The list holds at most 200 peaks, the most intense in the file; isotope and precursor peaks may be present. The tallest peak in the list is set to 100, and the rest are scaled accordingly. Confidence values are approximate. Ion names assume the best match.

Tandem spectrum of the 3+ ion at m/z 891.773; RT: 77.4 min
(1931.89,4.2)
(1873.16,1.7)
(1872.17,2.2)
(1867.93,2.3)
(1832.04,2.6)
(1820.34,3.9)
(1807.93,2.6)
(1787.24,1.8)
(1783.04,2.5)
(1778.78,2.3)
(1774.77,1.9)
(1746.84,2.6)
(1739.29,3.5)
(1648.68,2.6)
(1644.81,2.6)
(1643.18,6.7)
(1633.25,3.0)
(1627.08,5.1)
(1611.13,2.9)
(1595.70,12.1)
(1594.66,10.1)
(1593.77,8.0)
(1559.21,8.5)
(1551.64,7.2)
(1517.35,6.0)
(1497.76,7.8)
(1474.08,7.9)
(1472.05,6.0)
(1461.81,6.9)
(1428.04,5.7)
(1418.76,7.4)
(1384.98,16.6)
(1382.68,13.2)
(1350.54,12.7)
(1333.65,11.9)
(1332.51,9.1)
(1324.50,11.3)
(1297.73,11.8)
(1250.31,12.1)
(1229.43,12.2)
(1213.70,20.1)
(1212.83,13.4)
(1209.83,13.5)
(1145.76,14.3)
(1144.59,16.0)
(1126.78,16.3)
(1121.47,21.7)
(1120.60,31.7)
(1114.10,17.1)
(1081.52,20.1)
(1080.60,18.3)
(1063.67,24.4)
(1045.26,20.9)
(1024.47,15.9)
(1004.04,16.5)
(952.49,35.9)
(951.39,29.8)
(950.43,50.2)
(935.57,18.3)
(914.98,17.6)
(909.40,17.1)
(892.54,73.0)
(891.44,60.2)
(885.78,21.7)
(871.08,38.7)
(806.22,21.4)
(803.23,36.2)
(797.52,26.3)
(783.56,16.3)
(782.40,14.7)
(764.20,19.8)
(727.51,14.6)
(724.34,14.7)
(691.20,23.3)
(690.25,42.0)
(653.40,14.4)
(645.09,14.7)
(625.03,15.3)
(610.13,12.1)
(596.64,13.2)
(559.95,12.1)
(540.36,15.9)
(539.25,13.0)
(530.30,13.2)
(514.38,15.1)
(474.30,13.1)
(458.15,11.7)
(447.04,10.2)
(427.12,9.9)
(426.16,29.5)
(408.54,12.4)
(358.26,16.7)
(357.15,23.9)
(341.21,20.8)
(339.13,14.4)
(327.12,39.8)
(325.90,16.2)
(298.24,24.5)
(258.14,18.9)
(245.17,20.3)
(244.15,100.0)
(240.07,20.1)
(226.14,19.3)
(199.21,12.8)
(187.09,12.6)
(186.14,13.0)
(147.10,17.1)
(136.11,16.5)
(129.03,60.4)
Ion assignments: 147.10 [y(1) +K] | 244.15 [y(2) +P] | 690.25 [y(6)] | 803.23 [y(7) +L] | 950.43 [y(8) +F] | 1120.60 [y(10) +GL] | 1382.68 [y(12) +DF] | 1593.77 [y(14) +PN] | 1778.78 [y(16) +GQ] | 258.14 [b(2) +EK] | 357.15 [b(3) +V] | 782.40 [b(7)] | 952.49 [b(9) +IG] | 1080.60 [b(10) +Q] | 806.22 [b(15)²⁺] | 129.03 [y(1)-H2O] | 226.14 [y(2)-H2O] | 341.21 [y(3)-H2O] | 240.07 [b(2)-H2O] | 339.13 [b(3)-H2O] | 885.78 [precursor-H2O³⁺] | 691.20 [y(6) isotope] | 951.39 [y(8) isotope] | 1121.47 [y(10) isotope]
Candidates, best first:
1. EKVPEAQIGQPNDFGLFLSDEDPK [near certain, 99%]
Elemental formula: C119H181N29O41; Calculated mass: 2672.2970 Da; Matched intensity: 36%; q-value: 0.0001; Observed mass: 2672.297 Da

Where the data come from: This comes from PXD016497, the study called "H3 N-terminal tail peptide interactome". Material from Xenopus laevis was analysed. Proteins were proteolysed with trypsin. The fragmentation method was HCD, and the measurements were made on Orbitrap Fusion. Expect fragment mass errors of up to 0.5 m/z.